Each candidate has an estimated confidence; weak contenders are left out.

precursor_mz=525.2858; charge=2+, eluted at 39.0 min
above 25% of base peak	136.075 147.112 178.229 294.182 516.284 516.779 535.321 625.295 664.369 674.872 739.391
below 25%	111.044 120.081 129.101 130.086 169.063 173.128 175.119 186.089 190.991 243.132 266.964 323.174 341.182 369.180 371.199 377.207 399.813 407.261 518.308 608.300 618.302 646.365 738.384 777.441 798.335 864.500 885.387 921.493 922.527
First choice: QGSIEQLFK
Match confidence: 99%
Other possibilities: none in contention
Mods: none
Monoisotopic mass: 1048.5553 Da
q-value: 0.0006
Protein match: Uncharacterized protein (I4F81_006901, A0ACC3C2M6)
Protein positions: 318-326
Neutral mass: 1048.557 Da
Order not shown by the fragments: none
Peak assignments:
y1: 147.112
y2: 294.182
y3: 407.261
y4: 535.321
y5: 664.369
y6: 777.441
y7: 864.500
y8: 921.493
b2: 186.089
y1-H2O: 129.101
y1-NH3: 130.086
y5-H2O: 646.365
b2-NH3: 169.063
b4-NH3: 369.180
b6-H2O: 625.295
b7-H2O: 738.384
precursor-H2O(2+): 516.284
precursor-NH3(2+): 516.779
int IE: 243.132
F immonium: 120.081

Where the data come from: The sample comes from Pyropia haitanensis. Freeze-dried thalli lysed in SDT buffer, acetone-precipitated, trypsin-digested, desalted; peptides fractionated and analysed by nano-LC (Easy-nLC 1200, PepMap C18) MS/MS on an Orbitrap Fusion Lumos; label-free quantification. Sample details: material: thalli; treatment: desiccation to 5% relative water content. Digestion enzyme: trypsin. Instrument: Orbitrap Fusion Lumos; fragmentation: HCD.